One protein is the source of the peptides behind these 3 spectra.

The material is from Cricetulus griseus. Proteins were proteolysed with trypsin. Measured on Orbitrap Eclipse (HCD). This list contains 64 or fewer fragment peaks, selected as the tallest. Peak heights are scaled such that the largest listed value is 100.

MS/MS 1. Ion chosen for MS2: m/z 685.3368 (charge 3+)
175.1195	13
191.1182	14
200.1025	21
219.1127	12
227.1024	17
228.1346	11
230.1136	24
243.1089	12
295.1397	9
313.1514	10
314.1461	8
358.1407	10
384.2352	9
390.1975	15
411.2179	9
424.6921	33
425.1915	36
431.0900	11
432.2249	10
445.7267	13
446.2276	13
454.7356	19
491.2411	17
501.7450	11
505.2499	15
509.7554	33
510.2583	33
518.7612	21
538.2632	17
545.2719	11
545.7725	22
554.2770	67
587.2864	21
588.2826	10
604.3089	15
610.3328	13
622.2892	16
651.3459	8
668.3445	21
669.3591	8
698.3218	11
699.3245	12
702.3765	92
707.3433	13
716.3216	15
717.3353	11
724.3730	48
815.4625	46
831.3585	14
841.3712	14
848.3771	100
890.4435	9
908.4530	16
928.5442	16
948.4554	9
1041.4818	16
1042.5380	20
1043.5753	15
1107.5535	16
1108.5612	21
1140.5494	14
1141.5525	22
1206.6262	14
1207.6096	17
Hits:
1. QRVPENPSQAVPEMTKEN	99%
Labelled peaks:
175.1195	13	n/a
191.1182	14	n/a
200.1025	21	n/a
219.1127	12	n/a
227.1024	17	PE internal
228.1346	11	n/a
230.1136	24	n/a
243.1089	12	n/a
295.1397	9	PSQ-H2O internal
313.1514	10	PSQ internal
314.1461	8	n/a
358.1407	10	PEM internal
384.2352	9	b3
390.1975	15	y3
411.2179	9	b7++
424.6921	33	y7++
425.1915	36	y7++ isotope
431.0900	11	n/a
432.2249	10	n/a
445.7267	13	b8-H2O++
446.2276	13	b8-NH3++
454.7356	19	b8++
491.2411	17	y4
501.7450	11	n/a
505.2499	15	n/a
509.7554	33	y9++
510.2583	33	b9-NH3++
518.7612	21	b9++
538.2632	17	n/a
545.2719	11	b10-H2O++
545.7725	22	b10-NH3++
554.2770	67	b10++
587.2864	21	PEMTK internal
588.2826	10	n/a
604.3089	15	n/a
610.3328	13	b5
622.2892	16	y5
651.3459	8	n/a
668.3445	21	n/a
669.3591	8	n/a
698.3218	11	n/a
699.3245	12	n/a
702.3765	92	n/a
707.3433	13	b6-NH3
716.3216	15	n/a
717.3353	11	n/a
724.3730	48	b6
815.4625	46	n/a
831.3585	14	y7-NH3
841.3712	14	n/a
848.3771	100	y7
890.4435	9	b8-H2O
908.4530	16	b8
928.5442	16	n/a
948.4554	9	n/a
1041.4818	16	n/a
1042.5380	20	n/a
1043.5753	15	n/a
1107.5535	16	b10
1108.5612	21	b10 isotope
1140.5494	14	n/a
1141.5525	22	n/a
1206.6262	14	b11
1207.6096	17	n/a
Looks chimeric with: GAAQNIIPASTGAAK, charge 2, m/z 685.37; its peaks: 200.1025 [b3]; 702.3765 [y8]; 815.4625 [y9]; 928.5442 [y10]

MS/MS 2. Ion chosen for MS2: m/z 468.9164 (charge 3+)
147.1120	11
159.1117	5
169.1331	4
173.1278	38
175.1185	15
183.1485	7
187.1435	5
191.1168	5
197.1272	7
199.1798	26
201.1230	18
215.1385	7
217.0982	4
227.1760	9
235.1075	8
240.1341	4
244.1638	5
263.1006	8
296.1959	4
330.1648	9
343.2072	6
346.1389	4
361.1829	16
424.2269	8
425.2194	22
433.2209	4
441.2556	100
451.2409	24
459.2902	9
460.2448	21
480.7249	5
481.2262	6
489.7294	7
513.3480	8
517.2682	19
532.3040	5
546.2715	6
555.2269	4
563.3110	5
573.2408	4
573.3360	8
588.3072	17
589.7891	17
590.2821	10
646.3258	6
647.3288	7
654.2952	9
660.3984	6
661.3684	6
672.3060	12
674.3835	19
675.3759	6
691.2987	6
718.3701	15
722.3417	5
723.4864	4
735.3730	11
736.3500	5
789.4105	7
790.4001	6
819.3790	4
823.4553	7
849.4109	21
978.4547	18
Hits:
1. ILSLEMADQKEK	99%
Labelled peaks:
147.1120	11	y1
159.1117	5	n/a
169.1331	4	n/a
173.1278	38	n/a
175.1185	15	n/a
183.1485	7	n/a
187.1435	5	n/a
191.1168	5	n/a
197.1272	7	n/a
199.1798	26	a2
201.1230	18	n/a
215.1385	7	n/a
217.0982	4	n/a
227.1760	9	b2
235.1075	8	n/a
240.1341	4	n/a
244.1638	5	n/a
263.1006	8	n/a
296.1959	4	b3-H2O
330.1648	9	SLE internal
343.2072	6	n/a
346.1389	4	n/a
361.1829	16	n/a
424.2269	8	n/a
425.2194	22	n/a
433.2209	4	n/a
441.2556	100	n/a
451.2409	24	n/a
459.2902	9	n/a
460.2448	21	n/a
480.7249	5	y8-H2O++
481.2262	6	y8-H2O++ isotope
489.7294	7	y8++
513.3480	8	n/a
517.2682	19	n/a
532.3040	5	y4
546.2715	6	y9++
555.2269	4	n/a
563.3110	5	n/a
573.2408	4	n/a
573.3360	8	n/a
588.3072	17	n/a
589.7891	17	y10++
590.2821	10	n/a
646.3258	6	y11++
647.3288	7	y5
654.2952	9	n/a
660.3984	6	n/a
661.3684	6	n/a
672.3060	12	n/a
674.3835	19	n/a
675.3759	6	n/a
691.2987	6	n/a
718.3701	15	y6
722.3417	5	n/a
723.4864	4	n/a
735.3730	11	n/a
736.3500	5	n/a
789.4105	7	n/a
790.4001	6	n/a
819.3790	4	n/a
823.4553	7	n/a
849.4109	21	y7
978.4547	18	y8

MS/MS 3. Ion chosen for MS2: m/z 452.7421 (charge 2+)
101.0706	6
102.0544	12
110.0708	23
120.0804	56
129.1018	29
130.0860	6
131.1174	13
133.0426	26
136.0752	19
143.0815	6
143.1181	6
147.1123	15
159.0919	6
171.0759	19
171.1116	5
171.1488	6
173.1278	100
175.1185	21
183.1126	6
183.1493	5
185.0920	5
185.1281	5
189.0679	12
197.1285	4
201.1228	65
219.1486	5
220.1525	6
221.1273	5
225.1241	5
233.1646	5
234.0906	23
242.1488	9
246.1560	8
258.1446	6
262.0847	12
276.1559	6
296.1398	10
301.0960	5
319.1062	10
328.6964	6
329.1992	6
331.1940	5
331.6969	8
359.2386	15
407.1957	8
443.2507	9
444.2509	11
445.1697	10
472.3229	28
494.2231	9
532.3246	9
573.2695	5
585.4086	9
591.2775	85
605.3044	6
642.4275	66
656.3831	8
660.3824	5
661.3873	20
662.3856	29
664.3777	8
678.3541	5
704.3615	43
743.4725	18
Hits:
1. SIIPSMEK	99%
Labelled peaks:
101.0706	6	n/a
102.0544	12	E immonium
110.0708	23	n/a
120.0804	56	n/a
129.1018	29	y1-H2O
130.0860	6	y1-NH3
131.1174	13	n/a
133.0426	26	n/a
136.0752	19	n/a
143.0815	6	n/a
143.1181	6	n/a
147.1123	15	y1
159.0919	6	n/a
171.0759	19	n/a
171.1116	5	n/a
171.1488	6	n/a
173.1278	100	a2
175.1185	21	n/a
183.1126	6	b2-H2O
183.1493	5	n/a
185.0920	5	n/a
185.1281	5	n/a
189.0679	12	n/a
197.1285	4	n/a
201.1228	65	b2
219.1486	5	n/a
220.1525	6	n/a
221.1273	5	n/a
225.1241	5	n/a
233.1646	5	n/a
234.0906	23	n/a
242.1488	9	n/a
246.1560	8	n/a
258.1446	6	y2-H2O
262.0847	12	n/a
276.1559	6	y2
296.1398	10	y5++
301.0960	5	n/a
319.1062	10	n/a
328.6964	6	n/a
329.1992	6	n/a
331.1940	5	n/a
331.6969	8	n/a
359.2386	15	n/a
407.1957	8	y3
443.2507	9	n/a
444.2509	11	n/a
445.1697	10	PSME internal
472.3229	28	n/a
494.2231	9	y4
532.3246	9	n/a
573.2695	5	y5-H2O
585.4086	9	n/a
591.2775	85	y5
605.3044	6	n/a
642.4275	66	n/a
656.3831	8	n/a
660.3824	5	n/a
661.3873	20	n/a
662.3856	29	n/a
664.3777	8	n/a
678.3541	5	n/a
704.3615	43	y6
743.4725	18	n/a

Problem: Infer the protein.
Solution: Small ribosomal subunit protein uS15m (Mrps15, A0A9J7GMX5).

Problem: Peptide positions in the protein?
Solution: SIIPSMEK (102-109), ILSLEMADQKEK (117-128), QRVPENPSQAVPEMTKEN (265-282).

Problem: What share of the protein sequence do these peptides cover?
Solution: Of 282 residues, they cover 38 (13%).